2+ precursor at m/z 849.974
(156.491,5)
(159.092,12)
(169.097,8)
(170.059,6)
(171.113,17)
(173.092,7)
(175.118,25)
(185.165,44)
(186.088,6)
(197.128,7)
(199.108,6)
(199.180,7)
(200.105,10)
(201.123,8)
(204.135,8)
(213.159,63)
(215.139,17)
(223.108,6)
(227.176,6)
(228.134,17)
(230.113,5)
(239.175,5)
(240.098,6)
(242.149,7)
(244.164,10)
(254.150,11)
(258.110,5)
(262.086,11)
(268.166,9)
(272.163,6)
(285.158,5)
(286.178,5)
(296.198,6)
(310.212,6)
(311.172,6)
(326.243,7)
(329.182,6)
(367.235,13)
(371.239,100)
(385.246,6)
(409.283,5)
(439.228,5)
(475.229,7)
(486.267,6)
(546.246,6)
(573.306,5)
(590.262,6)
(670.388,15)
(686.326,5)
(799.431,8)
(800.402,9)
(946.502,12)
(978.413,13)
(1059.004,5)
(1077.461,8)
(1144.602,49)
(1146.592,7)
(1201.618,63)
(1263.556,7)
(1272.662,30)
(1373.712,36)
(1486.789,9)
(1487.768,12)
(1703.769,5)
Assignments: y_1 +R at 175.118, y_3 +PV at 371.239, y_4 +D at 486.267, y_6 +AI at 670.388, y_7 +E at 799.431, y_8 +F at 946.502, y_10 +PT at 1144.602, y_11 +G at 1201.618, y_12 +A at 1272.662, y_13 +T at 1373.712, y_14 +I at 1486.789, b_2 +VL at 213.159, b_3 +I at 326.243, b_4-18 at 409.283, a_2 at 185.165, internal PT-28 at 171.113, internal TA at 173.092, internal PV at 197.128, internal PT at 199.108, internal LI-28 at 199.180, internal IT at 215.139, internal LI at 227.176, internal TAG at 230.113, internal ITA-18 at 268.166, internal ITA at 286.178
Proposed sequence: VLITAGPTFEAIDPVR, firm
Modifications: none | Calculated mass: 1697.9352 Da | Matched intensity: 66% | Cleavages seen: 11 of 15 | Protein's organism: Cupriavidus metallidurans | Measured neutral mass: 1697.933 Da

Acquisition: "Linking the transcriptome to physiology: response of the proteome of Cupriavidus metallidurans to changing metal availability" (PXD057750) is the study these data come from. The specimen is from Cupriavidus metallidurans CH34. Sample conditions: medium: Tris-buffered mineral salt medium with sodium gluconate. Proteolysis was carried out with trypsin. Setup: Orbitrap Exploris 480, HCD.